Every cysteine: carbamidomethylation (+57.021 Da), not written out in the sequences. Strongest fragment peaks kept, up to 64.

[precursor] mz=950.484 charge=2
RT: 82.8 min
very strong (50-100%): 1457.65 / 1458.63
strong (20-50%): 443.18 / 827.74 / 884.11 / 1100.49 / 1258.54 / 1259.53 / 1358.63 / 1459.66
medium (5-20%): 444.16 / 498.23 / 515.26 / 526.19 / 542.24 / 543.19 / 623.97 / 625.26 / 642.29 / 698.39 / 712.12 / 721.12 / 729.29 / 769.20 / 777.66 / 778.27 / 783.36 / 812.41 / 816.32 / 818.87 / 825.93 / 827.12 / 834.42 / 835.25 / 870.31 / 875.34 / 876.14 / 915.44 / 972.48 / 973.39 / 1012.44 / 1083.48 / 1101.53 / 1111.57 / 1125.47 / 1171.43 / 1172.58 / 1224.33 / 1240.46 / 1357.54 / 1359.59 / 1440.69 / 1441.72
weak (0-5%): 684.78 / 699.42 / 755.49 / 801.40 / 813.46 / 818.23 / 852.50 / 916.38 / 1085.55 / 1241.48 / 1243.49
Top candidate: LTDNVVSAQCNRVPVID (very high)
Mods: only the fixed ones | Elemental formula: C79H134N24O28S | Theoretical neutral mass: 1898.9520 Da | Explained intensity: 71% | Backbone bonds with an ion: 12 of 16 | Species: Schizosaccharomyces pombe | Order not fixed by the main ion series: L1-N4, P14-V15
Interpreted peaks:
ion	m/z
b13	1457.65
b13 iso1	1458.63
y11	1258.54
b15²⁺	827.74
y4	443.18
b16²⁺	884.11
y11 iso1	1259.53
b12	1358.63
y9	1100.49
y8	972.48
y12	1357.54
y10	1171.43
y7	812.41
y15-H2O²⁺	834.42
b12 iso1	1359.59
b5	543.19
b4	444.16
y9-NH3	1083.48
b6-NH3	625.26
y5	542.24
b7	729.29
b6	642.29
y6	698.39
y11-H2O	1240.46
b5-NH3	526.19
b13-NH3	1440.69
y8 iso1	973.39
b8-NH3	783.36
y10 iso1	1172.58
y9 iso1	1101.53
b13-NH3 iso1	1441.72
a5	515.26
y7 iso1	813.46

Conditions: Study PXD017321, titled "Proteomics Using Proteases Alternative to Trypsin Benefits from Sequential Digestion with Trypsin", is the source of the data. organism=Schizosaccharomyces pombe OY26. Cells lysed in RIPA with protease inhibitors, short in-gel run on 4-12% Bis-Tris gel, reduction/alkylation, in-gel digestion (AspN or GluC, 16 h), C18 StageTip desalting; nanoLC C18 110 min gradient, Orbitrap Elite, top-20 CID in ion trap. Experimental condition: strain: oy26; material: whole cell lysate; extract: in-gel digest with GluC. The protein sample was treated with Glu-C for digestion. The measurements used LTQ Orbitrap Elite as the mass spectrometer and CID for fragmentation. Fragment masses are of low resolution, good to about 0.5 m/z.